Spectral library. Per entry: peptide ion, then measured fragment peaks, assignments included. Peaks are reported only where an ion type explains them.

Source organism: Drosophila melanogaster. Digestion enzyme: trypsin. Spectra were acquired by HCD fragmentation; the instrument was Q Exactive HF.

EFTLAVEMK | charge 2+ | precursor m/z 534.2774
74.061; 22 (immonium T) | 84.045; 12 (immonium E-H2O) | 84.082; 15 (immonium K-NH3) | 86.097; 100 (immonium L/I)
102.056; 15 (a1) | 120.081; 42 (immonium F) | 129.103; 22 (y1-H2O) | 130.087; 15 (y1-NH3)
147.113; 28 (y1) | 171.113; 13 (internal-AV) | 187.144; 42 (internal-TL-CO) | 201.124; 14 (internal-VE-CO)
215.140; 16 (internal-TL) | 229.118; 12 (internal-VE) | 249.124; 59 (a2) | 259.109; 14 (b2-H2O)
277.119; 9 (b2) | 278.153; 44 (y2) | 286.177; 9 (internal-TLA) | 300.156; 22 (internal-AVE)
360.156; 27 (b3-H2O) | 389.185; 29 (y3-H2O) | 407.195; 22 (y3) | 473.239; 9 (b4-H2O)
506.266; 32 (y4) | 577.302; 73 (y5) | 690.387; 22 (y6) | 791.435; 27 (y7)
Probability: 99%

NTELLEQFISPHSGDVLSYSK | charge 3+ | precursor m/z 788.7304
185.093; 19 (internal-SP) | 188.103; 31 (a2) | 198.087; 28 (b2-H2O) | 199.071; 22 (b2-NH3)
216.098; 100 (b2) | 234.145; 28 (y2) | 235.118; 17 (internal-PH) | 243.134; 29 (internal-EL)
327.129; 33 (b3-H2O) | 345.140; 41 (b3) | 397.207; 18 (y3) | 458.223; 24 (b4)
484.237; 26 (y4) | 537.765; 20 (y10-H2O++) | 546.771; 49 (y10++) | 595.301; 24 (y11++)
638.812; 22 (y12++) | 824.414; 22 (y15-NH3++) | 868.440; 18 (y8) | 897.444; 24 (y16++)
953.975; 19 (y17++) | 955.471; 52 (y9) | 1092.534; 31 (y10) | 1189.584; 93 (y11)
1276.616; 66 (y12) | 1389.712; 30 (y13)
Probability: 99%

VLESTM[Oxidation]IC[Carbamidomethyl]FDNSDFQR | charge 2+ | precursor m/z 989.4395
175.118; 20 (y1) | 185.165; 46 (a2) | 213.160; 40 (b2) | 243.134; 5 (internal-LE)
450.245; 27 (y3) | 766.351; 33 (y6) | 881.373; 31 (y7) | 1028.444; 29 (y8)
1188.478; 100 (y9) | 1301.576; 39 (y10) | 1384.593; 9 (y11-CH4SO) | 1636.682; 6 (y13)
Probability: 99%

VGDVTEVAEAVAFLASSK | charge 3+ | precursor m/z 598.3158
129.103; 28 (a2) | 147.114; 20 (y1) | 173.093; 15 (internal-AE-CO) | 201.086; 19 (internal-AE)
219.112; 15 (internal-AF) | 234.145; 22 (y2) | 242.151; 19 (internal-AVA) | 272.124; 24 (b3)
321.177; 32 (y3) | 392.215; 57 (y4) | 505.300; 52 (y5) | 583.278; 13 (b6-H2O)
601.288; 22 (b6) | 652.365; 78 (y6) | 700.348; 29 (b7) | 723.398; 100 (y7)
822.471; 27 (y8) | 893.506; 29 (y9) | 900.437; 21 (b9) | 971.480; 26 (b10)
Probability: 99%

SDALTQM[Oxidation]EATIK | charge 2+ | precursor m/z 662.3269
101.071; 10 (immonium Q) | 129.102; 23 (y1-H2O) | 130.086; 24 (y1-NH3) | 147.113; 44 (y1)
175.071; 13 (a2) | 187.144; 53 (internal-LT-CO) | 203.066; 58 (b2) | 215.139; 31 (internal-LT)
260.197; 13 (y2) | 274.102; 100 (b3) | 361.244; 15 (y3) | 432.280; 11 (y4)
561.322; 12 (y5) | 708.352; 22 (y6) | 772.415; 11 (y7-CH4SO) | 819.397; 10 (y7-NH3)
836.420; 18 (y7) | 873.468; 40 (y8-CH4SO) | 937.465; 49 (y8)
Probability: 99%